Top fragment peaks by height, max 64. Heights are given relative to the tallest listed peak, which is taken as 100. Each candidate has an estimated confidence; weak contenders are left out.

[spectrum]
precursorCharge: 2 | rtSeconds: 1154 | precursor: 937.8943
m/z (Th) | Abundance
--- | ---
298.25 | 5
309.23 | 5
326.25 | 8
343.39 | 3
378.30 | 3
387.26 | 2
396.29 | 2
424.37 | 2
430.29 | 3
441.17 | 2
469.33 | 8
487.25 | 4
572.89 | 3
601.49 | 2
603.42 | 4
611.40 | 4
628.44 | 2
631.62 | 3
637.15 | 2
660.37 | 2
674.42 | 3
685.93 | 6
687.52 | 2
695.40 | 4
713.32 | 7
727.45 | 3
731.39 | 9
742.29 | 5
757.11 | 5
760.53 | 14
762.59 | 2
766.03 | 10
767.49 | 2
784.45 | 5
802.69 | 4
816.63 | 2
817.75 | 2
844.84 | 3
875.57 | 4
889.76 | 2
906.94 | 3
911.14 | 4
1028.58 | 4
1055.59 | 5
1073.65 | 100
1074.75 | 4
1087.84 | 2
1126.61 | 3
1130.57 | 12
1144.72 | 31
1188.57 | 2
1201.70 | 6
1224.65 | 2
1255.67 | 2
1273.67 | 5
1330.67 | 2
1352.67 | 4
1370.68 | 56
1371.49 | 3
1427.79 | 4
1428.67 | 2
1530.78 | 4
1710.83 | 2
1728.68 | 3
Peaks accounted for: y3 +PVK = 343.39; y5 +C[Carbamidomethyl]K = 631.62; y6 +E = 760.53; y7 +D = 875.57; y9 +PT = 1073.65; y10 +A = 1144.72; y10++ = 572.89; y11 +E = 1273.67; y12 +P = 1370.68; y12++ = 685.93; y13 +C[Carbamidomethyl] = 1530.78; y13++ = 766.03; b6 = 731.39; y3-NH3 = 326.25; y9-H2O = 1055.59; y10-H2O = 1126.61; y11-H2O = 1255.67; y12-H2O = 1352.67; b4-H2O = 487.25; b6-H2O = 713.32; b7-H2O = 784.45; b15-H2O = 1710.83; y9 13C = 1074.75; y12 13C = 1371.49
What it could be:
#1 [Carbamidomethyl]-EGTC[Carbamidomethyl]PEAPTDEC[Carbamidomethyl]KPVK (0.80)
#2 E[Carbamidomethyl]GTC[Carbamidomethyl]PEAPTDEC[Carbamidomethyl]KPVK (0.10)
These differ only in where the modification sits.
Source protein: Serotransferrin (TF, P02787); Organism: Homo sapiens; Neutral mass: 1873.774 Da

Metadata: The sample material stems from Homo sapiens. Sample details: material: cerebrospinal fluid; clinical group: pneumococcal meningitis; time: hospital admission, before antibiotics. The digestion used trypsin. Fragmentation: CID; instrument: LTQ Orbitrap. Fragments were measured at unit resolution, so match them within 0.5 m/z.